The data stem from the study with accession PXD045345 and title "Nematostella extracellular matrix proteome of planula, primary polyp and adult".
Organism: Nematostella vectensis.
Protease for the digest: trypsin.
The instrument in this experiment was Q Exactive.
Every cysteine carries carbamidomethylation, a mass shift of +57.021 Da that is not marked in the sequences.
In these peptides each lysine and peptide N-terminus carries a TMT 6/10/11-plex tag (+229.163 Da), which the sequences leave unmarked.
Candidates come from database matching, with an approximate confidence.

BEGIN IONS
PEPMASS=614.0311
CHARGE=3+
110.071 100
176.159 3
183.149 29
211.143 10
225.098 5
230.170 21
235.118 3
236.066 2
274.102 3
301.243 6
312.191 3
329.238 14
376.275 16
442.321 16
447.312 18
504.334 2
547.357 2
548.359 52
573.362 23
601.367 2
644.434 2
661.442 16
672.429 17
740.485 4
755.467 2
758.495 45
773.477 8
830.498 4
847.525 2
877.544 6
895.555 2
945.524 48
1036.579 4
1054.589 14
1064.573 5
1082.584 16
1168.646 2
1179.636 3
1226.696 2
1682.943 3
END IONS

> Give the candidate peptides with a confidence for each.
{"VIMVTGDHPITAK": "99%"}

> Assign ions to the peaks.
110.071 H immonium
183.149 int PI-CO
211.143 int PI
230.170 intact tag
235.118 int HP
274.102 int TGD
301.243 a1
312.191 int PIT
329.238 b1
376.275 y1
442.321 b2
447.312 y2
548.359 y3
573.362 b3
644.434 a4
661.442 y4
672.429 b4
740.485 y5-H2O
755.467 b5-H2O
758.495 y5
773.477 b5
830.498 b6
877.544 y6-H2O
895.555 y6
945.524 b7
1054.589 a8
1064.573 b8-H2O
1082.584 b8
1168.646 y9
1179.636 b9